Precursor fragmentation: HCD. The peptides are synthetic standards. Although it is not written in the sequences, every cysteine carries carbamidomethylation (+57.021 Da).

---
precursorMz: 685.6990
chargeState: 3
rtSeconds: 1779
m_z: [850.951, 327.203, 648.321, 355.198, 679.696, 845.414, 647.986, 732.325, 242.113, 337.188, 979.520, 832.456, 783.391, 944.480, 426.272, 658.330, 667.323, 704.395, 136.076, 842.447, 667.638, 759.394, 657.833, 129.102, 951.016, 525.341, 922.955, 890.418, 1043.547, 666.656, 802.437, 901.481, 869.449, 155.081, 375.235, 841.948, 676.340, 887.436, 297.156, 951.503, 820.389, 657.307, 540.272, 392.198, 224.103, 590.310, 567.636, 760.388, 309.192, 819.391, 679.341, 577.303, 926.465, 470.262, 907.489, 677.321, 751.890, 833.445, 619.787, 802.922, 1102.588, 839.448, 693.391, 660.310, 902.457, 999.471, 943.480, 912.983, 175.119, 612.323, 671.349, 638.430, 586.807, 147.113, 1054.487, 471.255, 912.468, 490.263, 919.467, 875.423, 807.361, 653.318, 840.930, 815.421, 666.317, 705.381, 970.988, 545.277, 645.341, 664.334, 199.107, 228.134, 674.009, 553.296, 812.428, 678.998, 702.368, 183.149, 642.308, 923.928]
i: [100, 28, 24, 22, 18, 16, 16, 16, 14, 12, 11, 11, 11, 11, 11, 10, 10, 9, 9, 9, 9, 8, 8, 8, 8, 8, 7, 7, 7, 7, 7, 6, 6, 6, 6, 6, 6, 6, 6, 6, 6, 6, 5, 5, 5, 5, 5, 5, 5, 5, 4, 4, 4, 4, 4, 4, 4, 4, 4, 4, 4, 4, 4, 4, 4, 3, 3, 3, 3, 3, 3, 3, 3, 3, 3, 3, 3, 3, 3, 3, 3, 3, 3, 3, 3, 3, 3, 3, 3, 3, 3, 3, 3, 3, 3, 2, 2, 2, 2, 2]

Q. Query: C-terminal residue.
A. Arginine, R.

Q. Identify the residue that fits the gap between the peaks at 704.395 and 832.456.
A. Delta = 128.061; match: glutamine (Q) (residue mass 128.059).

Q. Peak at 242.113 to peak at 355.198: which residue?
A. The difference is 113.085, which corresponds to leucine or isoleucine (L/I), residue mass 113.084.

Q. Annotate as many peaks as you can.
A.
- y1 +R, 175.119
- y3 +SI, 375.235
- y4 +D, 490.263
- y6 +TL, 704.395
- y7 +Q, 832.456
- y10 +GNV, 1102.588
- y14++, 751.890
- y16++ +PT, 850.951
- y17++ +L, 907.489
- y18++ +S, 951.016
- y19++ +G, 979.520
- b2 +PG, 155.081
- b3 +S, 242.113
- b4 +L, 355.198
- b6 +PT, 553.296
- b13++, 612.323
- b17++, 840.930
- y7-NH3, 815.421
- y16-H2O++, 841.948
- y16-NH3++, 842.447
- b3-H2O, 224.103
- b4-H2O, 337.188
- b8-H2O, 679.341
- a4, 327.203
- prec-H2O+++, 679.696
- internal PT, 199.107
- internal VQ, 228.134
- internal PTGSK, 471.255

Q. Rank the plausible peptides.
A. PGSLPTGSKQGNVQTLDSIR [0.99]

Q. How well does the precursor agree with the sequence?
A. The error is -0.2 ppm, given a calculated m/z of 685.6992.

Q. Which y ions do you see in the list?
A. y1, y3, y4, y6, y7, y10, y14, y16, y17, y18 and y19.

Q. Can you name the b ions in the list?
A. b2, b3, b4, b6, b13 and b17.